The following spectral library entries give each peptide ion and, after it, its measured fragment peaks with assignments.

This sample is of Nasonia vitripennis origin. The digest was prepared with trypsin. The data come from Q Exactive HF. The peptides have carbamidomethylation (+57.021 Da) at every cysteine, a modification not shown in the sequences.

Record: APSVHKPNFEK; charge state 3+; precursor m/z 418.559
[102.055,25] imm. E
[110.071,48] imm. H
[120.081,14] imm. F
[129.102,100] y1-H2O
[130.086,26] y1-NH3
[136.076,36]
[141.102,41] a2
[147.113,40] y1
[149.023,20]
[155.081,17]
[157.097,12] int(PS-CO)
[159.112,16]
[169.096,17] b2
[173.092,53]
[175.118,16]
[185.091,13] int(PS)
[201.086,23]
[266.161,20] int(HK)
[275.160,13]
[310.114,22]
[317.661,16] y5^2
[324.165,14] int(SVH)
[390.243,12]
[394.880,43] y10^3
[432.219,19]
[450.239,54] y7^2
[452.259,11] int(SVHK)
[499.776,22] y8^2
[526.776,28]
[531.286,15]
[543.286,41] y9^2
[557.277,14]
[582.792,12]
[591.808,26] y10^2
[592.314,29] y10^2 iso1
[630.356,20]
[634.319,59] y5
[672.304,14]
[743.436,20]
[762.411,24] y6
Assignment confidence: firm, 99%

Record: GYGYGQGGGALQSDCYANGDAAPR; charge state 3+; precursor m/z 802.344
[175.119,11] y1
[193.097,19] a2
[221.092,14] b2
[242.149,13] int(LQ)
[255.144,10] y2-NH3
[272.171,50] y2
[278.113,19] b3
[296.107,8]
[343.208,20] y3
[363.095,9] int(SDC)
[413.179,15]
[414.244,54] y4
[529.273,16] y5
[581.234,8]
[586.292,52] y6
[608.247,9] b6-H2O
[609.230,9] b6-NH3
[626.253,9] b6
[665.272,7] b7-H2O
[683.303,13] y7-NH3
[700.335,94] y7
[754.346,17] y8-NH3
[771.371,100] y8
[792.896,18]
[850.342,18] b10-H2O
[868.356,19] b10
[903.487,12]
[917.406,10] y9-NH3
[934.436,48] y9
[963.430,16] b11-H2O
[981.440,19] b11
[1091.483,7] b12-H2O
[1092.481,9] b12-NH3
[1094.466,27] y10
[1109.499,16] b12
[1209.487,16] y11
[1279.496,8] y12-NH3
[1296.525,33] y12
[1311.555,9] b14
[1380.571,11]
Assignment confidence: firm, 99%

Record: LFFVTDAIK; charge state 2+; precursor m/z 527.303
[84.045,5]
[84.081,10] imm. K-NH3
[86.097,100] imm. L/I
[102.055,7]
[104.053,7]
[110.071,7]
[120.081,60] imm. F
[129.102,18] y1-H2O
[130.086,6] y1-NH3
[136.075,18]
[147.112,14] y1
[173.128,12] int(VT-CO)
[175.119,8]
[185.164,29]
[187.143,4]
[197.128,4]
[199.180,9]
[201.123,5] int(VT)
[203.118,8]
[213.160,16]
[215.139,4]
[219.149,5]
[227.174,4]
[233.164,46] a2
[249.158,4]
[260.197,5] y2
[261.159,15] b2
[288.118,4] int(TDA)
[328.185,10]
[331.234,5] y3
[369.213,4]
[387.187,3] int(VTDA)
[534.256,6]
[547.306,11] y5
[646.376,12] y6
[647.369,4]
[685.368,3]
[793.444,31] y7
[940.508,6] y8
[943.487,8]
Assignment confidence: firm, 99%

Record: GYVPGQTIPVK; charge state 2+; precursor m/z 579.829
[84.045,14] imm. Q-NH3
[84.081,23] imm. K-NH3
[86.097,54] imm. L/I
[101.071,16] imm. Q
[120.081,21]
[129.102,42] y1-H2O
[130.086,14] y1-NH3
[136.076,24] imm. Y
[147.112,29] y1
[168.076,18]
[175.118,21]
[186.087,21]
[193.097,65] a2
[200.139,51]
[221.092,91] b2
[228.134,30]
[240.134,24]
[268.129,24]
[283.140,18] int(PGQ)
[285.156,16]
[343.234,37] y3
[366.180,12]
[382.170,16]
[383.154,32]
[420.252,67] y8^2
[459.267,23]
[479.265,17]
[497.270,20] int(PGQTI)
[570.293,73]
[572.351,40]
[687.376,41]
[742.444,21] y7
[758.414,44]
[839.497,100] y8
[842.470,37]
[843.462,22]
[873.442,59]
[929.504,30]
[972.516,12]
[1029.533,13]
Assignment confidence: firm, 99%

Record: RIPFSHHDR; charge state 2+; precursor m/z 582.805
[84.081,13]
[102.055,9]
[110.071,11] imm. H
[112.087,9] imm. R-NH3
[129.102,59]
[141.102,8]
[145.097,16]
[147.112,8]
[157.108,24] y1-H2O
[169.097,8]
[173.092,13]
[175.119,100] y1
[183.076,10]
[200.140,8]
[201.087,8]
[225.171,20]
[270.191,10] b2
[297.191,16]
[381.140,9]
[391.252,13]
[391.748,12]
[414.269,9]
[448.213,15] y7^2
[473.712,8]
[495.748,10] b8^2
[539.841,9]
[552.786,15]
[553.290,18]
[573.796,23] precursor-H2O^2
[574.291,74] precursor-NH3^2
[606.319,19]
[677.355,28]
[738.400,9] b6
[748.389,8]
[781.489,10]
[782.493,14]
[835.419,14]
[895.412,36] y7
[990.489,52] b8
[1008.496,15] y8
Assignment confidence: firm, 98%